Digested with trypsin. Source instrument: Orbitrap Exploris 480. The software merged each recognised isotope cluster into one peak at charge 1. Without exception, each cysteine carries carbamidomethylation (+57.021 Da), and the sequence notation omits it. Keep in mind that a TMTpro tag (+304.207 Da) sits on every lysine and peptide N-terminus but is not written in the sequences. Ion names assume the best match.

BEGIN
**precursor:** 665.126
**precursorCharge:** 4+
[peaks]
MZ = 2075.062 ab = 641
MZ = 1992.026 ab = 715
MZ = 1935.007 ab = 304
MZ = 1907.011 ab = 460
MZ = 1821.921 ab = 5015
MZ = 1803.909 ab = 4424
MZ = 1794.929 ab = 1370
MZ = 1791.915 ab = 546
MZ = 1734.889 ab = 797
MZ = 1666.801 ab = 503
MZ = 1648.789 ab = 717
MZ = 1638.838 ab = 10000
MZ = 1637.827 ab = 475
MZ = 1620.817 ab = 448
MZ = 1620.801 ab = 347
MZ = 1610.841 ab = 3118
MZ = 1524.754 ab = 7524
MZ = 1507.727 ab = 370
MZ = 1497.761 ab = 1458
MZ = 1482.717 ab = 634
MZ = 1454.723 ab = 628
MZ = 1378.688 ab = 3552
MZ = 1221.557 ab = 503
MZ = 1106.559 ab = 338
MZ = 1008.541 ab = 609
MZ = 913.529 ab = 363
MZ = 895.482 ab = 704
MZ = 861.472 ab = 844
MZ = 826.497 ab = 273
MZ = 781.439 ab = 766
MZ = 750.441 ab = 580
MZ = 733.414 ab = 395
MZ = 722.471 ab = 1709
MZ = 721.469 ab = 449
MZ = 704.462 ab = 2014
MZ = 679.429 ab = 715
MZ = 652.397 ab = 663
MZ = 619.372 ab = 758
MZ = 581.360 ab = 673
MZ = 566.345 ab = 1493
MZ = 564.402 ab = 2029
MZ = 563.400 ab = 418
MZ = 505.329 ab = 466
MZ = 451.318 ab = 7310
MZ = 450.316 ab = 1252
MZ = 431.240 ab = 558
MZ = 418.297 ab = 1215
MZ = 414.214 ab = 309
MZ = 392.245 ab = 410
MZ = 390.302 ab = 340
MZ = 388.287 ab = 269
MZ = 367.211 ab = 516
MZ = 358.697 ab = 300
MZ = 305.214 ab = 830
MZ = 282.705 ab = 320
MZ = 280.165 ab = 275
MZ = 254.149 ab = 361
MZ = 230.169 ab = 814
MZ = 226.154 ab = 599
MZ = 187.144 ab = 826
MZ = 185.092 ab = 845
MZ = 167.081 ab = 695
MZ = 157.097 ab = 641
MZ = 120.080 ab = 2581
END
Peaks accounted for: {"120.080": "imm(F)", "157.097": "int. PS-CO", "167.081": "int. PS-H2O", "185.092": "int. PS", "282.705": "y2++", "305.214": "cleaved tag", "390.302": "a1+", "418.297": "b1+", "451.318": "y1+", "564.402": "y2+", "581.360": "b2+", "652.397": "b3+", "704.462": "y4-H2O+", "722.471": "y4+", "781.439": "b4+", "895.482": "b5+", "1378.688": "b9+", "1610.841": "a11+", "1620.817": "b11-H2O+", "1638.838": "b11+"}
Peptide matches:
1. IYAENPDRDFLPSIGTLK [confident]
Modifications: only the fixed ones
Molecular formula: C109[13C]14H195N25[15N]4O35
Intensity explained: 49%
Bonds covered: 10 of 17
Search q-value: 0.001